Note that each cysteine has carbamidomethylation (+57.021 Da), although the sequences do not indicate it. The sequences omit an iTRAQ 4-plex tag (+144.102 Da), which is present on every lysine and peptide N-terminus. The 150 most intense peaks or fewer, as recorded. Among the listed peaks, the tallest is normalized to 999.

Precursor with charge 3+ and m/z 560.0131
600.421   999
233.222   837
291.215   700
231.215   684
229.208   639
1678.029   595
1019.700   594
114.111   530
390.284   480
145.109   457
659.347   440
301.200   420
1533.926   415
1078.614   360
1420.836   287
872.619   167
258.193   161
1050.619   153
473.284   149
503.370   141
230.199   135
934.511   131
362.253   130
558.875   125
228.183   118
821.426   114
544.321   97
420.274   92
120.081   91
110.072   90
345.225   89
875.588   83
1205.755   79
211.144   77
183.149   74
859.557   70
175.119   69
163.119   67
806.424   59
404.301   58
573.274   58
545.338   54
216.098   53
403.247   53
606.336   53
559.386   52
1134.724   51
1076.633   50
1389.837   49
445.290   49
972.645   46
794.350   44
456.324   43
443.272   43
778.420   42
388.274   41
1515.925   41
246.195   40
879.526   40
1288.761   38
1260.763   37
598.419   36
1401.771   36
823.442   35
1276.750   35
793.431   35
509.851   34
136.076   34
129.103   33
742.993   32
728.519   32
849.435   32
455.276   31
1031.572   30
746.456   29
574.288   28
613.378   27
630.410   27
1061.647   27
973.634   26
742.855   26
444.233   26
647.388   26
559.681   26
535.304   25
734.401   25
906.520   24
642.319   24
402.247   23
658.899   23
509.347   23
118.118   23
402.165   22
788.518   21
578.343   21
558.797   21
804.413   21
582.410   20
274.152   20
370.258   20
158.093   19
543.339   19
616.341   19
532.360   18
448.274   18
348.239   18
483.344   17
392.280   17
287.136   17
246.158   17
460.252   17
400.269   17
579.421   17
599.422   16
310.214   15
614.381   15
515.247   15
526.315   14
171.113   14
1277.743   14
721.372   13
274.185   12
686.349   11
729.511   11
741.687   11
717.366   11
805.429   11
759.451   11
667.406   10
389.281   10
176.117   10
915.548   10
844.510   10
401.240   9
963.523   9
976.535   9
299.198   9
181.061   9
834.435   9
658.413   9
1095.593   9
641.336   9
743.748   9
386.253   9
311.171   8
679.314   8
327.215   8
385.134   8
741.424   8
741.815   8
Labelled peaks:
291.22,y1 +K
390.28,y2 +V
503.37,y3 +I
600.42,y4 +P
872.62,y5 +K
1019.70,y6 +F
1134.72,y7 +D
1205.76,y8 +A
667.41,y9²⁺ +Q
1420.84,y10 +S
258.19,b1 +L
345.23,b2 +S
473.28,b3 +Q
544.32,b4 +A
659.35,b5 +D
806.42,b6 +F
1078.61,b7 +K
1288.76,b9 +PI
274.19,y1-NH3
582.41,y4-H2O
658.90,y9-NH3²⁺
327.22,b2-H2O
455.28,b3-H2O
526.32,b4-H2O
641.34,b5-H2O
642.32,b5-NH3
230.20,a1
445.29,a3
778.42,a6
1050.62,a7
1260.76,a9
1678.03,prec
183.15,internal PI-CO
211.14,internal PI
216.10,internal SQ
287.14,internal SQA
310.21,internal PIV
370.26,internal KP
392.28,internal FK-CO
402.17,internal SQAD
420.27,internal FK
483.34,internal KPI
535.30,internal DFK
606.34,internal ADFK
630.41,internal FKPI
120.08,imm. F
145.11,tag ion
114.11,tag reporter
Candidate: LSQADFKPIVK
Reliability: 99%
Theoretical neutral mass: 1677.0191 Da
Mass error: -0.9 ppm
Intensity explained: 56%
Backbone bonds with an ion: 10 of 10
Precursor neutral mass: 1677.017 Da
Stretches of unproven order: none

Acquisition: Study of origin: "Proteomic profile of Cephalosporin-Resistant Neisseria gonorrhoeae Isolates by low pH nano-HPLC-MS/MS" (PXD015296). In terms of species, the sample is from Neisseria gonorrhoeae. The study compares the whole-cell proteomes of three extended-spectrum cephalosporin-resistant Neisseria gonorrhoeae clinical isolates with the susceptible reference strain ATCC 49226 to explore resistance mechanisms. All four strains were labelled with iTRAQ 4plex, mixed, and fractionated by high-pH reversed-phase chromatography before low-pH nano-LC-MS/MS. Recorded for this sample: material: cells; medium: GC agar; time: 20 h growth; extract: whole-cell lysate, tryptic peptides; itraq channels: reference strain ATCC 49226 (114) and three cephalosporin-resistant clinical isolates (115, 116, 117). Cleavage enzyme: trypsin. Instrument = Q Exactive.